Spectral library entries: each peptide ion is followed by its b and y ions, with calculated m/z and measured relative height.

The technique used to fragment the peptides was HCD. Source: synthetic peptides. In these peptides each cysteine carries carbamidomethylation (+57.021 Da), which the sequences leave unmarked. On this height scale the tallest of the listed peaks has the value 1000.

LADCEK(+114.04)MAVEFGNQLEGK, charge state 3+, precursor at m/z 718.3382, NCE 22
147.113 / 20 y1; 185.128 / 220 b2; 204.134 / 270 y2; 300.155 / 100 b3; 333.177 / 170 y3;
373.196 / 20 y7++; 446.261 / 140 y4; 446.730 / 260 y8++; 460.186 / 30 b4; 481.707 / 50 b7++;
511.251 / 120 y9++; 517.226 / 230 b8++; 560.785 / 120 y10++; 566.760 / 290 b9++; 574.320 / 50 y5;
589.229 / 110 b5; 596.304 / 30 y11++; 631.281 / 400 b10++; 661.824 / 20 y12++; 688.362 / 180 y6;
704.815 / 180 b11++; 733.326 / 30 b12++; 745.384 / 880 y7; 782.893 / 100 y13++; 790.348 / 30 b13++;
831.367 / 130 b6; 847.414 / 90 y14++; 854.377 / 120 b14++; 892.452 / 1000 y8; 910.919 / 110 b15++;
927.430 / 130 y15++; 962.407 / 150 b7; 975.440 / 100 b16++; 984.943 / 540 y16++; 1020.462 / 240 y17++;
1021.495 / 910 y9; 1033.444 / 390 b8; 1120.563 / 250 y10; 1132.513 / 210 b9; 1191.600 / 90 y11;
1261.555 / 140 b10; 1322.641 / 30 y12

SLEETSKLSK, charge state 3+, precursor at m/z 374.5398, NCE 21
147.113 / 25 y1; 201.123 / 190 b2; 234.145 / 25 y2; 332.205 / 51 y6++; 347.229 / 38 y3;
396.727 / 63 y7++; 461.248 / 1000 y8++; 517.790 / 215 y9++; 562.356 / 51 y5; 663.404 / 139 y6;
792.446 / 51 y7

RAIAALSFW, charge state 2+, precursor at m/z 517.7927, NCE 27
205.097 / 690 y1; 341.230 / 10 b3; 342.214 / 30 b7++; 352.166 / 370 y2; 412.267 / 30 b4;
439.198 / 30 y3; 483.304 / 90 b5; 596.388 / 250 b6; 683.420 / 640 b7; 830.488 / 1000 b8